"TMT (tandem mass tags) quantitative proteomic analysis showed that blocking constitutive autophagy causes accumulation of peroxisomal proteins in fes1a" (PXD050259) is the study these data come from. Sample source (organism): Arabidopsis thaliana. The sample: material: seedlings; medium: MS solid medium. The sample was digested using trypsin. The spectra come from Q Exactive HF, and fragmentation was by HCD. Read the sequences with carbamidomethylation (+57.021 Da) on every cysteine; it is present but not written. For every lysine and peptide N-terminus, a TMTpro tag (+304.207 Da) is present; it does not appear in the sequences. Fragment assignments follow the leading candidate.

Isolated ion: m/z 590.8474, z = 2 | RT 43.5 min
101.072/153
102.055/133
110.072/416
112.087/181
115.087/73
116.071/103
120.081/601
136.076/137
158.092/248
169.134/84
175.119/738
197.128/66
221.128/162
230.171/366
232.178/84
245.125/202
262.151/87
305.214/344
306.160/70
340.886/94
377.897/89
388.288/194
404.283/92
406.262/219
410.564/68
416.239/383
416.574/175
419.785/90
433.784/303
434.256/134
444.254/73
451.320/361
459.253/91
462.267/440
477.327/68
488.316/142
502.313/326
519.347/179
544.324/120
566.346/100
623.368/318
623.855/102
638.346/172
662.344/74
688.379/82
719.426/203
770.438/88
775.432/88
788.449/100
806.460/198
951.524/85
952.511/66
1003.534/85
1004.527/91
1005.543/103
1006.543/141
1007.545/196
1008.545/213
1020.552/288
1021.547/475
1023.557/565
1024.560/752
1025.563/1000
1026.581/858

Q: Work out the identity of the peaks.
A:
175.12,y(1)
262.15,y(2)
462.27,y(4)
662.34,y(6)
775.43,y(7)
406.26,b(1)
519.35,b(2)
719.43,b(4)
806.46,b(5)
158.09,y(1)-NH3
245.13,y(2)-NH3
444.25,y(4)-H2O
788.45,b(5)-H2O
102.06,immonium E
112.09,immonium R-NH3
305.21,whole tag

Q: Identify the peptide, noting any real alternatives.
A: {"TLAESLSR": 0.99}

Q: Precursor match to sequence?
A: Calculation gives m/z 590.8465, hence an error of +1.6 ppm.

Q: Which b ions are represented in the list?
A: b1, b2, b4 and b5.